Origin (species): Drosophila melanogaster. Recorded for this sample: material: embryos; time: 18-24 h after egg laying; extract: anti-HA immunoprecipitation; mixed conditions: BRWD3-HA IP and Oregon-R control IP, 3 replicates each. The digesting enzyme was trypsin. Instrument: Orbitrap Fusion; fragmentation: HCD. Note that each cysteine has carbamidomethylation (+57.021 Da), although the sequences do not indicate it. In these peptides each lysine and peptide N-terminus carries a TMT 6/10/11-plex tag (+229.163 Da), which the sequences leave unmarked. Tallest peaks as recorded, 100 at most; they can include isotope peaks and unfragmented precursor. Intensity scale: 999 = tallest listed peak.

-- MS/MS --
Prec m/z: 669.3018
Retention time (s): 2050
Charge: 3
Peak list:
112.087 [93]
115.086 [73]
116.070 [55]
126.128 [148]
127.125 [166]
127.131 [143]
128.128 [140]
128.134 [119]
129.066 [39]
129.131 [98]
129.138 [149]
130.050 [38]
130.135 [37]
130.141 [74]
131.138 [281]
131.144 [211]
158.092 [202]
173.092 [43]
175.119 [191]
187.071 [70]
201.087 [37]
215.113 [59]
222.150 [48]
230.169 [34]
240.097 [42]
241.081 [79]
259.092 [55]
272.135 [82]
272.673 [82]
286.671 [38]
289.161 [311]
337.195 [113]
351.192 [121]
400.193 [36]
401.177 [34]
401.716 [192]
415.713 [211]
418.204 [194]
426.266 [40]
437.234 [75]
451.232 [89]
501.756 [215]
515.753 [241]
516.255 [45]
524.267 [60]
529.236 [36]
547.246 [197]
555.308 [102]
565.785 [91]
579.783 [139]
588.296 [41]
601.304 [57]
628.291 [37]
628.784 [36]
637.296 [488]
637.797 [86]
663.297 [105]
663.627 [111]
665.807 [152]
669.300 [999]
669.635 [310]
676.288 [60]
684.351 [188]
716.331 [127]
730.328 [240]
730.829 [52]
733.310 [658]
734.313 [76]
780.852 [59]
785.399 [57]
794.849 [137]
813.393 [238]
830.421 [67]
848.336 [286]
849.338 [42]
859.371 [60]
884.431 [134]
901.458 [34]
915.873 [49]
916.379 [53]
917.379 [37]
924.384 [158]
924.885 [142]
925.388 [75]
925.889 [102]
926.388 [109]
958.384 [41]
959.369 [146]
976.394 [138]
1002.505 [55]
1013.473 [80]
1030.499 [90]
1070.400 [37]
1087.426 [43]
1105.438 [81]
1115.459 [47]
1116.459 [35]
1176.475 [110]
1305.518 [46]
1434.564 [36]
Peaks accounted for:
y1 +R: 175.119
y3 +GG: 289.161
y4 +E: 418.204
y5 +E: 547.246
y6 +E: 676.288
y7 +G: 733.310
y8 +D: 848.336
y9 +Q: 976.394
y10 +E: 1105.438
y11 +A: 1176.475
y12 +Q[Deamidated]: 1305.518
y13 +E: 1434.564
b2(2+) +GR: 222.150
b3(2+) +E: 286.671
b4(2+) +E: 351.192
b5 +Q[Deamidated]: 830.421
b5(2+): 415.713
b6 +A: 901.458
b6(2+): 451.232
b7 +E: 1030.499
b7(2+): 515.753
b8(2+) +Q: 579.783
b9(2+) +D: 637.296
b10(2+) +G: 665.807
b11(2+) +E: 730.328
b12(2+) +E: 794.849
b13(2+) +E: 859.371
y1-NH3: 158.092
y2-NH3: 215.113
y3-NH3: 272.135
y4-H2O: 400.193
y4-NH3: 401.177
y5-H2O: 529.236
y9-H2O: 958.384
y9-NH3: 959.369
y10-H2O: 1087.426
b2-NH3: 426.266
b3-NH3: 555.308
b4-NH3: 684.351
b5-NH3: 813.393
b6-NH3: 884.431
b7-NH3: 1013.473
b9-H2O(2+): 628.291
b9-NH3(2+): 628.784
a7: 1002.505
precursor-H2O(3+): 663.297
precursor(3+): 669.300
int(Q[Deamidated]A-CO): 173.092
int(GE): 187.071
int(Q[Deamidated]A): 201.087
int(EE-H2O): 241.081
int(EE): 259.092
imm(R-NH3): 112.087
whole tag: 230.169
reporter: 126.128
reporter: 127.125
reporter: 127.131
reporter: 128.128
reporter: 128.134
reporter: 129.131
reporter: 129.138
reporter: 130.135
reporter: 130.141
reporter: 131.138
reporter: 131.144
b7(2+) M+1: 516.255
b9(2+) M+1: 637.797
precursor-H2O(3+) M+1: 663.627
precursor(3+) M+1: 669.635
b11(2+) M+1: 730.829
y7 M+1: 734.313
y8 M+1: 849.338
Plausible peptides:
- GREEQ[Deamidated]AEQDGEEEGGR (prob. 0.99)
Molecular formula: C75[13C]4H125N24[15N]O36
Theoretical neutral mass: 2004.8824 Da
Precursor error: +0.6 ppm
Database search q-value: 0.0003
Observed mass: 2004.884 Da
Residues the ladder does not order: G1-R2